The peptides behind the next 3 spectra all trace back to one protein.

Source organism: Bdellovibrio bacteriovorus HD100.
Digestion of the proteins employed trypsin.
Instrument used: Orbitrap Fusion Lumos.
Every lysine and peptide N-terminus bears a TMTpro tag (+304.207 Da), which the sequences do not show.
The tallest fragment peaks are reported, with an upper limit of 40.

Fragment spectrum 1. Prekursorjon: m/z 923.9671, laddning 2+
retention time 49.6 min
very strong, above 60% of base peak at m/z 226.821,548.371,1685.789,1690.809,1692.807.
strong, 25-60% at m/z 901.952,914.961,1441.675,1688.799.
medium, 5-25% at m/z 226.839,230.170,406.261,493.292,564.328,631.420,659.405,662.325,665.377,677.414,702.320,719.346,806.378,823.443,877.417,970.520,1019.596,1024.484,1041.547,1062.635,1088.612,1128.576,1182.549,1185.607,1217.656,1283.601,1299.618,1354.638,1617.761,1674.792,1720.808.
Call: TSATGTFASGPGTMTR (very strong, 99%)
Matched peaks: 406.261 [b1], 493.292 [b2], 564.328 [b3], 662.325 [y6], 665.377 [b4], 702.320 [y7-NH3], 719.346 [y7], 806.378 [y8], 823.443 [b6], 877.417 [y9], 914.961 [prec-H2O++], 970.520 [b7], 1024.484 [y10], 1041.547 [b8], 1128.576 [b9], 1182.549 [y12], 1185.607 [b10], 1283.601 [y13], 1354.638 [y14], 1441.675 [y15]

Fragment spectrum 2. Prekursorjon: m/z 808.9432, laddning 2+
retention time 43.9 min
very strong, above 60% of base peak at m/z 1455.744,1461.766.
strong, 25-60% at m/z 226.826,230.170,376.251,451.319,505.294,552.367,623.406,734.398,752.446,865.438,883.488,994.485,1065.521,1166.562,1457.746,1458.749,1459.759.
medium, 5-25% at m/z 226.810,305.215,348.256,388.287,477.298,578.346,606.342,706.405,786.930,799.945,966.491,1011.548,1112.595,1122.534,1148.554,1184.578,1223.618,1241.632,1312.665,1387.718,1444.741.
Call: AETQMEATK (very strong, 99%)
Matched peaks: 305.215 [cleaved tag], 348.256 [a1], 376.251 [b1], 451.319 [y1], 477.298 [a2], 505.294 [b2], 552.367 [y2], 578.346 [a3], 606.342 [b3], 623.406 [y3], 706.405 [a4], 734.398 [b4], 752.446 [y4], 799.945 [prec-H2O++], 865.438 [b5], 883.488 [y5], 966.491 [a6], 994.485 [b6], 1011.548 [y6], 1065.521 [b7], 1112.595 [y7], 1148.554 [b8-H2O], 1166.562 [b8], 1223.618 [y8-H2O], 1241.632 [y8]

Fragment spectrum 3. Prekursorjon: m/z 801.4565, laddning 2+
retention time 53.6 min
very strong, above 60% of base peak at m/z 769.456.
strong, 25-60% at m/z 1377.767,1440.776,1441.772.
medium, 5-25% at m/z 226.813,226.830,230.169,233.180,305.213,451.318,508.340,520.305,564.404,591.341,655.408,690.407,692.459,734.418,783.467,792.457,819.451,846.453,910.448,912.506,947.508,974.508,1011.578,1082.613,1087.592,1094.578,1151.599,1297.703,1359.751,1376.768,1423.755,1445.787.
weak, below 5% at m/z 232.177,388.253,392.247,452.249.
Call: SQAVEQFGK (very strong, 99%)
Matched peaks: 305.213 [cleaved tag], 392.247 [b1], 451.318 [y1], 508.340 [y2], 520.305 [b2], 591.341 [b3], 655.408 [y3], 690.407 [b4], 783.467 [y4], 792.457 [prec-H2O++], 819.451 [b5], 912.506 [y5], 947.508 [b6], 1011.578 [y6], 1082.613 [y7], 1094.578 [b7], 1151.599 [b8]

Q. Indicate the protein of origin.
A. Pkn protein (pkn, Q6MIK7).

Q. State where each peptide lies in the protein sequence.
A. SQAVEQFGK (2-10), AETQMEATK (174-182), TSATGTFASGPGTMTR (402-417).

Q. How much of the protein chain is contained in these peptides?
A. The sequence coverage is 34 of 653 residues, equal to 5%.